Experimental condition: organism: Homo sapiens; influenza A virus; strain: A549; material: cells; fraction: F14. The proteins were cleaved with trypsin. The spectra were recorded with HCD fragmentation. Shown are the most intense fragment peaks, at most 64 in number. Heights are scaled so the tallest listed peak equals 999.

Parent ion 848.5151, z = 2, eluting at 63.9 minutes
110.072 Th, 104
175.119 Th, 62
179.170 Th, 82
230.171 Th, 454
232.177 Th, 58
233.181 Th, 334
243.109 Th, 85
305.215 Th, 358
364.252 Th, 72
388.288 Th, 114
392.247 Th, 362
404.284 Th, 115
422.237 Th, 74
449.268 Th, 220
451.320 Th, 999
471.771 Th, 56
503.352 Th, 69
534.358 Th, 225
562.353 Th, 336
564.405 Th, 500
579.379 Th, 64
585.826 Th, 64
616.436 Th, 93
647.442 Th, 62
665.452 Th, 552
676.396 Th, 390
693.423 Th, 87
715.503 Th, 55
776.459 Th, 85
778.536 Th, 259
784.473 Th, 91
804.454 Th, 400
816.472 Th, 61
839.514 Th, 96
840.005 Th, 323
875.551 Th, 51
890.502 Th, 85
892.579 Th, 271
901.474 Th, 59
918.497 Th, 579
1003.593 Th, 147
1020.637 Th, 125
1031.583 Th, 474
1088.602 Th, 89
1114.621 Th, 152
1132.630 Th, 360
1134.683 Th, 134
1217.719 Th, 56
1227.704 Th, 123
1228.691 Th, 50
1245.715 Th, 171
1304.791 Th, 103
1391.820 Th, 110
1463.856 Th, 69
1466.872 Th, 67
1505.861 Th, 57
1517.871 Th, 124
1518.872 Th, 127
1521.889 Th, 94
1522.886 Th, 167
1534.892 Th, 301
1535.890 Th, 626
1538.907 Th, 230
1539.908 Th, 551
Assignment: [TMTpro]-SGLNQNLTLK[TMTpro]
How sure: near certain, 99%
Mods: a TMTpro tag on the N-terminus and a TMTpro tag on K10
Formula: C62[13C]14H132N16[15N]4O22
Intensity explained: 64%
Cleavages seen: 9 of 9
Source protein: Nesprin-1 (SYNE1, Q8NF91)
Residues: 6579-6588
Observed mass: 1695.016 Da
Assigned peaks: y1 +K[TMTpro] = 451.320, y2 +L = 564.405, y3 +T = 665.452, y4 +L = 778.536, y5 +N = 892.579, y6 +Q = 1020.637, y7 +N = 1134.683, y9 +GL = 1304.791, b1 +[TMTpro]-S = 392.247, b2 +G = 449.268, b3 +L = 562.353, b4 +N = 676.396, b5 +Q = 804.454, b6 +N = 918.497, b7 +L = 1031.583, b8 +T = 1132.630, b9 +L = 1245.715, y3-H2O = 647.442, y5-NH3 = 875.551, b6-NH3 = 901.474, b8-H2O = 1114.621, b9-H2O = 1227.704, b9-NH3 = 1228.691, a1 = 364.252, a3 = 534.358, a5 = 776.459, a6 = 890.502, a7 = 1003.593, a9 = 1217.719, precursor-H2O++ = 839.514, precursor-NH3++ = 840.005, int. NQ = 243.109, intact tag = 305.215